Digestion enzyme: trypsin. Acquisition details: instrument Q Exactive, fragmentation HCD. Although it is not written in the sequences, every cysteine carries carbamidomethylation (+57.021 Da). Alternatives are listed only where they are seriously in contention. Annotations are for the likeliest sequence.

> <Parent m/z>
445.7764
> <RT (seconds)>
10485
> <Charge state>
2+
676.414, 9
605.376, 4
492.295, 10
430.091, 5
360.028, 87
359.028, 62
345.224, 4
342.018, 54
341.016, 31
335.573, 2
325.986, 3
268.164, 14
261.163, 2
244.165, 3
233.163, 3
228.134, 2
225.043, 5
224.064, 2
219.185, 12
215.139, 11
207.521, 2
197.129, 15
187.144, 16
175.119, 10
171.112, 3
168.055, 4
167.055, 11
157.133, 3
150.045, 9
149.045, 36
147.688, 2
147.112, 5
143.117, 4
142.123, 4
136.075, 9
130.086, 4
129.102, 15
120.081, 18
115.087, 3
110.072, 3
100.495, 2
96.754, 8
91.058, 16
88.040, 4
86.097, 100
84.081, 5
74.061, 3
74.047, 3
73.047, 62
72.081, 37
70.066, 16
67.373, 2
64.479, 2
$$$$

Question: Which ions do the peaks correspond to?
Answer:
y1 +R	175.119
y3 +VA	345.224
y4 +F	492.295
y5 +L	605.376
y6 +A	676.414
b2 +LT	215.139
b2-H2O	197.129
b3-H2O	268.164
a2	187.144
imm. V	72.081
imm. T	74.061
imm. L/I	86.097
imm. F	120.081

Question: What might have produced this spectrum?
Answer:
1. LTALFVAR - high, 98%